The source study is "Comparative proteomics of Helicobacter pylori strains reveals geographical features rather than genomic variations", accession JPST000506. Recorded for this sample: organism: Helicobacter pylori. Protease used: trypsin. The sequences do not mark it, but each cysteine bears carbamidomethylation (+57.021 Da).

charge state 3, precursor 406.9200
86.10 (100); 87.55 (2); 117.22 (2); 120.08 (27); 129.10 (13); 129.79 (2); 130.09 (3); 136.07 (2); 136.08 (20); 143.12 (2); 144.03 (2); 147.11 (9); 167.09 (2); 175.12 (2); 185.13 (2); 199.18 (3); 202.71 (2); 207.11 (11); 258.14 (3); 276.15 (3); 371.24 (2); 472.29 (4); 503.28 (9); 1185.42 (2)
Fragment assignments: 86.10 L/I immonium, 120.08 F immonium, 129.10 y1-H2O, 503.28 y4, 147.11 y1, 472.29 b8^2, 130.09 y1-NH3, 258.14 y2-H2O, 276.15 y2, 371.24 b3-H2O
Sequence: KLFTLIINEK
Chance of being right: 0.90
Other possibilities: none found
PTMs: none; Formula: C58H99N13O15; Calculated monoisotopic mass: 1217.7384 Da; Share of listed intensity explained: 75%; Cleavages seen: 3 of 9; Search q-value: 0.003; From protein: Anthranilate phosphoribosyltransferase (trpD, A0AAW8XCG5); Precursor neutral mass: 1217.738 Da; Residues whose order the peaks leave open: K1-I6, I7-N8